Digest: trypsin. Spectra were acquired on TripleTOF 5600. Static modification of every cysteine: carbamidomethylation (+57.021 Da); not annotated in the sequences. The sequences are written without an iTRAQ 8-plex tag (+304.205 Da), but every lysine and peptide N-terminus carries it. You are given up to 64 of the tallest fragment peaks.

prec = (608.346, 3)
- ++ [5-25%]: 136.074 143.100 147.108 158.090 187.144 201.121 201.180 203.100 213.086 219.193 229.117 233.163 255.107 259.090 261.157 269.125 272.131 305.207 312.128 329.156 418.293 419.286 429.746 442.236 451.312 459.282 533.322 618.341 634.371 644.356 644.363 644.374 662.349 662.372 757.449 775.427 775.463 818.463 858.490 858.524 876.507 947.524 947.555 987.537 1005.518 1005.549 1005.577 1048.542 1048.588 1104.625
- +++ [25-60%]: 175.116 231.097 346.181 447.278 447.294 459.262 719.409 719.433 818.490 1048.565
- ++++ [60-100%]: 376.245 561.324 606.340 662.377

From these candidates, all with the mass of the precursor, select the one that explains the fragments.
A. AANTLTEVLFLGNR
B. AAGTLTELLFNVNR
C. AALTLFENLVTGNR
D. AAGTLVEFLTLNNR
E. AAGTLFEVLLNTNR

It's A: AANTLTEVLFLGNR. b and y ion matches: 16 for A, 3 for B, 4 for C, 3 for D and 3 for E.

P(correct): 99%
Peak assignments: 175.12 y1 +R | 346.18 y3 +GN | 459.26 y4 +L | 606.34 y5 +F | 719.41 y6 +L | 818.49 y7 +V | 947.52 y8 +E | 1048.59 y9 +T | 376.25 b1 +A | 447.29 b2 +A | 561.32 b3 +N | 662.38 b4 +T | 775.46 b5 +L | 876.51 b6 +T | 1005.55 b7 +E | 1104.63 b8 +V | 158.09 y1-NH3 | 272.13 y2-NH3 | 329.16 y3-NH3 | 442.24 y4-NH3 | 644.36 b4-H2O | 757.45 b5-H2O | 858.49 b6-H2O | 987.54 b7-H2O | 419.29 a2 | 201.12 int. EV-CO | 213.09 int. TE-H2O | 229.12 int. EV | 231.10 int. TE | 233.16 int. LF-CO | 261.16 int. LF